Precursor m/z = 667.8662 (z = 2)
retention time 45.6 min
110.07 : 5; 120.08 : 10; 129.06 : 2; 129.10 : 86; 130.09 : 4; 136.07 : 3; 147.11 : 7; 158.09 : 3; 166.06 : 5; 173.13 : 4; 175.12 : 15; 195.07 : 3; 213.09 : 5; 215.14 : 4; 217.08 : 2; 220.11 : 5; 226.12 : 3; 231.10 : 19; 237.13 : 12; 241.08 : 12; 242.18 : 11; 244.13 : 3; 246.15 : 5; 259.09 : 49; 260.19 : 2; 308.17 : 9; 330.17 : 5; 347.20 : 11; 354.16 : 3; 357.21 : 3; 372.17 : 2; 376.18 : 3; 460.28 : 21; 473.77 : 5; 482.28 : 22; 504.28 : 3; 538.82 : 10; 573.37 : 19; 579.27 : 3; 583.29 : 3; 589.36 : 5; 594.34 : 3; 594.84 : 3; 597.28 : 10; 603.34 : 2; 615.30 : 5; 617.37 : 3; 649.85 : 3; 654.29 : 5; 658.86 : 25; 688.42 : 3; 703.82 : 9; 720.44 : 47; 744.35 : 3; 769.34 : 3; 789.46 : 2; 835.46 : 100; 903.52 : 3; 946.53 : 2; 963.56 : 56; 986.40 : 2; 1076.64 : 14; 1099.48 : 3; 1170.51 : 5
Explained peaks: 835.46 is y(7); 963.56 is y(8); 259.09 is b(2); 720.44 is y(6); 658.86 is p-H2O++; 482.28 is y(8)++; 460.28 is y(4); 231.10 is a(2); 573.37 is y(5); 175.12 is y(1); 1076.64 is y(9); 241.08 is b(2)-H2O; 347.20 is y(3); 242.18 is internal IK; 120.08 is Imm-F; 538.82 is y(9)++; 597.28 is b(5)-H2O; 473.77 is y(8)-NH3++; 330.17 is y(3)-NH3; 615.30 is b(5); 246.15 is y(2); 215.14 is internal LT; 376.18 is internal DFL; 594.34 is y(10)-H2O++; 504.28 is internal IKDF; 244.13 is internal KD; 594.84 is y(10)-NH3++; 354.16 is b(3)-H2O; 744.35 is b(6)-H2O; 158.09 is y(1)-NH3; 372.17 is b(3); 946.53 is y(8)-NH3; 603.34 is y(10)++
Assignment: EEIKDFLLTAR 99%
Formula: C60H99N15O19
Calculated monoisotopic mass: 1333.7242 Da
Precursor mass error: -4.7 ppm
Explained intensity: 70%
Bond coverage: 10 of 10
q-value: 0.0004
Precursor neutral mass: 1333.718 Da
Residues the ladder does not order: none

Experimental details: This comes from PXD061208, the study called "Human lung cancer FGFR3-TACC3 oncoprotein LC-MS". Taxon: Homo sapiens. Sample conditions: strain: A549; material: cell lysate immunoprecipitate; extract: anti-FLAG immunoprecipitation. Protease for the digest: trypsin. Instrument and fragmentation method: Orbitrap Exploris 480, HCD.